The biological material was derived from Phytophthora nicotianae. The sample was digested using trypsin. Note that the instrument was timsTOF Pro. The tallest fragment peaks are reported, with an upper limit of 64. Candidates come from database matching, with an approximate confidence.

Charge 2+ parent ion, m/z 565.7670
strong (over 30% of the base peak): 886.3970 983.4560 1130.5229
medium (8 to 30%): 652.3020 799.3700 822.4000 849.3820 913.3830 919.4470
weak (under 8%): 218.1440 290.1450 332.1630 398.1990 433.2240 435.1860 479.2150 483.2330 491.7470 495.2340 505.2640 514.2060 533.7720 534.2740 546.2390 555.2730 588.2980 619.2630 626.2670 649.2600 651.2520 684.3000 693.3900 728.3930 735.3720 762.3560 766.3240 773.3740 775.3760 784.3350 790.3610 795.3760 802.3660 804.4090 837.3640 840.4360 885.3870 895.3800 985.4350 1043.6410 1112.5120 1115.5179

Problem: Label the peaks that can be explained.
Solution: 505.26 y5; 652.30 y6; 799.37 y7; 886.40 y8; 983.46 y9; 332.16 b3; 626.27 b5; 784.34 b7; 913.38 b8; 588.30 y6-CH4SO; 735.37 y7-CH4SO; 822.40 y8-CH4SO; 435.19 y8-NH3++; 483.23 y9-H2O++; 766.32 b7-H2O; 849.38 b8-CH4SO; 895.38 b8-H2O; 885.39 a8; 1130.52 precursor

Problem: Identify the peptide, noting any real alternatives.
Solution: FPSFM[Oxidation]SAEAK (firm)

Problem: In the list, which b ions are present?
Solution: b3, b5, b7 and b8.

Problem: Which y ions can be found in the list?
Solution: y5, y6, y7, y8 and y9.

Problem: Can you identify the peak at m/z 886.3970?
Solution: mz=886.3970; ion=y8; description=the last 8 residues (SFMSAEAK), charge 1+

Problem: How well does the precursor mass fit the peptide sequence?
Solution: With a calculated m/z of 565.7630, the error comes to +7.1 ppm.